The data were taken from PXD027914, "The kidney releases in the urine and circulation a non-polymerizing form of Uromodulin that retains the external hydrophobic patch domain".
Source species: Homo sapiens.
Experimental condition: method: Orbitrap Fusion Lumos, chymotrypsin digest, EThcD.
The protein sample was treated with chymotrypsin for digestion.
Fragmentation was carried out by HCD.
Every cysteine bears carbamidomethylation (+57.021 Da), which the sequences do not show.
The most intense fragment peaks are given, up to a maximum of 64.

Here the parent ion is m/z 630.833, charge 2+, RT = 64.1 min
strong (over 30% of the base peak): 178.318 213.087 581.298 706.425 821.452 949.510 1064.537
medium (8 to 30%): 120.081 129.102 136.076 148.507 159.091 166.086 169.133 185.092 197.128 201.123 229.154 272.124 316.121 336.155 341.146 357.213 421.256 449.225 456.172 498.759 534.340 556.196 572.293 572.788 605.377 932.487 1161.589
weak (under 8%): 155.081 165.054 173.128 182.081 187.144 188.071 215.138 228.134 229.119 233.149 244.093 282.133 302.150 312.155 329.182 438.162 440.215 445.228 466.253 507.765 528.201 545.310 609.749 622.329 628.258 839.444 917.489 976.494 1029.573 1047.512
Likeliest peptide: VPDQDTAIRVF
Posterior probability: 0.99
Other candidates: none in contention
PTMs: none | Calculated monoisotopic mass: 1259.6510 Da | Matched intensity: 65% | Cleavages seen: 10 of 10 | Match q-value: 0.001 | Observed mass: 1259.651 Da
Assigned peaks:
581.298	y10++
1064.537	y9
821.452	y7
949.510	y8
706.425	y6
213.087	int. PD
1161.589	y10
498.759	b9++
421.256	y3
572.788	y10-NH3++
456.172	int. PDQD
169.133	a2
341.146	int. PDQ
120.081	imm(F)
605.377	y5
932.487	y8-NH3
197.128	b2
185.092	int. PD-CO
166.086	y1
534.340	y4
572.293	y10-H2O++
440.215	b4
312.155	b3
466.253	y8-H2O++
1047.512	y9-NH3
244.093	int. DQ
628.258	int. PDQDTA